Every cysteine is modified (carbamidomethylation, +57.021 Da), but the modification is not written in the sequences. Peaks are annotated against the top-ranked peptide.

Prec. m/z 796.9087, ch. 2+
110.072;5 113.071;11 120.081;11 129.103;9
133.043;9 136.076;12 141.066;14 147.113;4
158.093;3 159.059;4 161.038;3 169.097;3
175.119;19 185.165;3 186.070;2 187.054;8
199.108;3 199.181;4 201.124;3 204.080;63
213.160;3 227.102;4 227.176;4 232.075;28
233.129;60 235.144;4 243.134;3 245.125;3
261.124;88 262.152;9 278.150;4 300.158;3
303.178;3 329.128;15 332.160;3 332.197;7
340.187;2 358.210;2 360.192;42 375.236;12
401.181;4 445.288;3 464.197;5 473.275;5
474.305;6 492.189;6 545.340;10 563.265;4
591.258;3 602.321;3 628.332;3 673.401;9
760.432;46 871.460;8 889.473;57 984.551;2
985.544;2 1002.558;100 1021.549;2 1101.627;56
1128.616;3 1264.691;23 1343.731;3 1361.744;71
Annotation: 175.119 is y(1)+ +R, 262.152 is y(2)+ +S, 375.236 is y(3)+ +L, 474.305 is y(4)+ +V, 545.340 is y(5)+ +A, 673.401 is y(6)+ +Q, 760.432 is y(7)+ +S, 889.473 is y(8)+ +E, 1002.558 is y(9)+ +L, 1101.627 is y(10)+ +V, 1264.691 is y(11)+ +Y, 1361.744 is y(12)+ +P, 232.075 is b(2)+ +CA, 329.128 is b(3)+ +P, 492.189 is b(4)+ +Y, 591.258 is b(5)+ +V, 158.093 is y(1)-NH3+, 245.125 is y(2)-NH3+, 358.210 is y(3)-NH3+, 871.460 is y(8)-H2O+, 984.551 is y(9)-H2O+, 1343.731 is y(12)-H2O+, 133.043 is a(1)+, 204.080 is a(2)+, 464.197 is a(4)+, 563.265 is a(5)+, 169.097 is int AP, 185.165 is int VL-CO, 201.124 is int LS, 213.160 is int VL, 233.129 is int PY-CO, 243.134 is int LE, 261.124 is int PY, 332.160 is int APY, 360.192 is int PYV, 473.275 is int PYVL, 602.321 is int PYVLE, 136.076 is Imm-Y
Candidate: CAPYVLESQAVLSR
How sure: 99%
PTMs: only the fixed ones
Theoretical neutral mass: 1591.8028 Da
Precursor mass error: +0.0 ppm
Share of listed intensity explained: 87%
Bond coverage: 12 of 13
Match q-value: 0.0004
Residues the ladder does not order: C1-A2

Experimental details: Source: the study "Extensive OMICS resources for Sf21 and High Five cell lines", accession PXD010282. Organisms in this study: Spodoptera frugiperda and Trichoplusia ni. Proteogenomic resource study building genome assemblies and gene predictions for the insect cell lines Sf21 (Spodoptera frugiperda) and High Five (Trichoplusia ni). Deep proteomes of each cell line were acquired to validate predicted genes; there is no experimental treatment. Recorded for this sample: strain: Sf21; material: cells; extract: tryptic peptides, high pH reversed-phase prefractionated; method: MaxQuant Andromeda peak list, HCD FTMS. Protein digestion was performed with trypsin. Fragments with a clear isotope pattern were recalculated as singly charged ions.